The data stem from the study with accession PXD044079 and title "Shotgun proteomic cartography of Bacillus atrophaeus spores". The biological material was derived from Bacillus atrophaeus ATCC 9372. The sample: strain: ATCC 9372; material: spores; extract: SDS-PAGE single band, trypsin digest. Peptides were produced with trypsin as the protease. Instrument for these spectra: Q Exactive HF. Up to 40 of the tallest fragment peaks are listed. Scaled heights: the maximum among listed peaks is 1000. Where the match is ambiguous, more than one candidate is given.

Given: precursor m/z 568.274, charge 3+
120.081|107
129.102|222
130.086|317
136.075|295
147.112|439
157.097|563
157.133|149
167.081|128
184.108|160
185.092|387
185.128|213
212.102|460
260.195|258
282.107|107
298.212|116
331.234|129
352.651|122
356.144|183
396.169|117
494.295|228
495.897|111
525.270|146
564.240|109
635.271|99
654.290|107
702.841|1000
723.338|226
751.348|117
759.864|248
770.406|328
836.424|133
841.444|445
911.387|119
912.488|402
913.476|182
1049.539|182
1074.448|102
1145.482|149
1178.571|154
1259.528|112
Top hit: SPNPEEHAAFEYAIK 99%
Modified residues: none
Formula: C77H111N19O25
Calculated mass: 1701.7999 Da
Intensity explained: 83%
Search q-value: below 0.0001
Protein's organism: Bacillus atrophaeus
Order not shown by the fragments: S1-P2, P4-E5, F10-E11
Assigned peaks:
- 120.081: Imm-F
- 129.102: y(1)-18
- 130.086: y(1)-17
- 136.075: Imm-Y
- 147.112: y(1)
- 157.097: a(2)
- 157.133: int(AI-28)
- 167.081: b(2)-18
- 184.108: int(PN-28)
- 185.092: b(2)
- 185.128: int(AI)
- 212.102: int(PN)
- 260.195: y(2)
- 282.107: b(3)-17
- 331.234: y(3)
- 356.144: int(PEE)
- 396.169: b(7)^2+
- 494.295: y(4)
- 525.270: y(9)^2+
- 564.240: int(PEEHA)
- 702.841: y(12)^2+
- 751.348: y(13)-17^2+
- 759.864: y(13)^2+
- 770.406: y(6)
- 841.444: y(7)
- 912.488: y(8)
- 1049.539: y(9)
- 1178.571: y(10)